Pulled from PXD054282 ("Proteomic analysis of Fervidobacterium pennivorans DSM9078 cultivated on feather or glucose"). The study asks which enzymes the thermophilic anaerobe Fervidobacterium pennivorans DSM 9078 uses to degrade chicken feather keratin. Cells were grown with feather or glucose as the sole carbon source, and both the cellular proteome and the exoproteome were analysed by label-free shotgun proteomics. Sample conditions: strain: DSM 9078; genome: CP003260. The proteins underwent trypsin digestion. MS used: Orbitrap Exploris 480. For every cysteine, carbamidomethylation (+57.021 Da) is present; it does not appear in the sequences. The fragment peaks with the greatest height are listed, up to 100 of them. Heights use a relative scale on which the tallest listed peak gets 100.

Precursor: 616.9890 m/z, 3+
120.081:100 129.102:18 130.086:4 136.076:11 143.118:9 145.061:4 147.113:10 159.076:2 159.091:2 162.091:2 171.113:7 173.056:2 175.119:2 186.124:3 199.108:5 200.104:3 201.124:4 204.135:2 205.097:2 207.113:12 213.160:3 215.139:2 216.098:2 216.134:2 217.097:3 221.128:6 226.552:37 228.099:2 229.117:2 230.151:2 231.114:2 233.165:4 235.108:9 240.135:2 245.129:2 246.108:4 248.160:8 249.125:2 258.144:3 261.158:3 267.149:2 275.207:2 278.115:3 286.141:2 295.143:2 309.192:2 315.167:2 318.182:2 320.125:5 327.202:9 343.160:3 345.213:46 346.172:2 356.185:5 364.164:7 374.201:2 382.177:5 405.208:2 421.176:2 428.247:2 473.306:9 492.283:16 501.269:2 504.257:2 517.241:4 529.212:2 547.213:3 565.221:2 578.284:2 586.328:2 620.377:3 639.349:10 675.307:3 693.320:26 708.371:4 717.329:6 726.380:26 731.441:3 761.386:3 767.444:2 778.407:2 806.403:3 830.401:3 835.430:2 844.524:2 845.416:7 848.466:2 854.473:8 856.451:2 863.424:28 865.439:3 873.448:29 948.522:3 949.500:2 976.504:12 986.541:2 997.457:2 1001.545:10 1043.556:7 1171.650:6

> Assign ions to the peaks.
147.113 y1+
248.160 y2+
345.213 y3+
492.283 y4+
639.349 y5+
726.380 y6+
873.448 y7+
986.541 y8+
1043.556 y9+
216.134 b2+
374.201 b4+
693.320 b7+
806.403 b8+
863.424 b9+
976.504 b10+
129.102 y1-H2O+
130.086 y1-NH3+
230.151 y2-H2O+
327.202 y3-H2O+
708.371 y6-H2O+
199.108 b2-NH3+
675.307 b7-H2O+
845.416 b9-H2O+
778.407 a8+
835.430 a9+
143.118 IG-CO internal
145.061 SG internal
159.076 GT internal
171.113 IG internal
173.056 GD internal
201.124 DI-CO internal
205.097 FG internal
207.113 FS-CO internal
217.097 FS-H2O internal
221.128 TF-CO internal
228.099 SGT-H2O internal
229.117 DI internal
231.114 TF-H2O internal
233.165 IF-CO internal
235.108 FS internal
245.129 FP internal
246.108 SGT internal
249.125 TF internal
261.158 IF internal
267.149 FF-CO internal
286.141 GDI internal
295.143 FF internal
318.182 GIF internal
320.125 FGD internal
343.160 GDIG internal
364.164 FSF-H2O internal
382.177 FSF internal
120.081 imm(F)

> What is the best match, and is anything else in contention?
1) KSGTFGDIGIFSFFPTK (prob. 99%)

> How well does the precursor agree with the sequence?
We calculate m/z 616.9892, so the error is -0.3 ppm.

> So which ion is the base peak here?
The peak at m/z 120.081 belongs to imm(F), i.e. the immonium ion of phenylalanine.

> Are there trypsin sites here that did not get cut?
The chain stayed uncut after K1, which makes 1.

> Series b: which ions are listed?
b2, b4, b7, b8, b9 and b10.